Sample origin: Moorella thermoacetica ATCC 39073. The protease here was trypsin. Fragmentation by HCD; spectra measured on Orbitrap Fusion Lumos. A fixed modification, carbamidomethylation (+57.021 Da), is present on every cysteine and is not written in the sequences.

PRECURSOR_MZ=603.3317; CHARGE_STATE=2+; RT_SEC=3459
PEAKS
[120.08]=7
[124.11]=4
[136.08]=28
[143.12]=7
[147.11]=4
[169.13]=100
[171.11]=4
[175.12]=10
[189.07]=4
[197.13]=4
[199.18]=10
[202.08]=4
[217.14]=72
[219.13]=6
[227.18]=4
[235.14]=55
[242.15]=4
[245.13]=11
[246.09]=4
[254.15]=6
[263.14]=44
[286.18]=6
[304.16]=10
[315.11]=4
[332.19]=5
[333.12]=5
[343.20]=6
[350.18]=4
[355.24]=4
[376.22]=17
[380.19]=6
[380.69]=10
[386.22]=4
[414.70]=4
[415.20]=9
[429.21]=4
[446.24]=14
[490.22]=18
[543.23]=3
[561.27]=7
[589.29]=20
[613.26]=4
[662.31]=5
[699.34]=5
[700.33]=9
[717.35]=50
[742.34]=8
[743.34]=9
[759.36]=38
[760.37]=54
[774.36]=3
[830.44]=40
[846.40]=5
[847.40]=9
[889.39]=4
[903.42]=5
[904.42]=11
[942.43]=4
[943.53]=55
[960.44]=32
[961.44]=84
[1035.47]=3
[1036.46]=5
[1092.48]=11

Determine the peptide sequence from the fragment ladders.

Precursor m/z = 603.3317, charge = 2+, neutral mass = 1204.649 Da.

y series | from C-terminus | start H2O + H+ (19.018):
y1 175.12: +156.10 = R
y2 304.16: +129.04 = E
y? 490.22: +186.06 = possibly W, or A + D, or E + G (order not shown)
y? 589.29: +99.07 = V
y? 717.35: +128.06 = Q
y? 830.44: +113.09 = L/I
From the final y ion to the whole peptide (MH+): 375.22 = a gap (residues unknown)

b ladder from the N-terminus, baseline proton = 1.007:
b2 263.14: +262.13 = possibly V + Y (order not shown)
b3 376.22: +113.08 = L/I

Together the steps give {262.13}LLQV{186.06}ER, with each open stretch written as its mass. L is written for L/I.

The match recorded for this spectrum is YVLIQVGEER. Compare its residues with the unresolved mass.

262.13 Da is YV, whose residues add up to 262.132.
186.06 Da is GE, whose residues add up to 186.064.
The whole peptide comes to 1204.645 Da, against 1204.649 measured.

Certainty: 0.99
Identified fragments:
136.08,immonium Y
175.12,y1
235.14,a2
245.13,b2-18
263.14,b2
304.16,y2
350.18,y6-18^2+
355.24,internal LIQ
376.22,b3
415.20,y3-18
490.22,y4
589.29,y5
699.34,y6-18
700.33,y6-17
717.35,y6
830.44,y7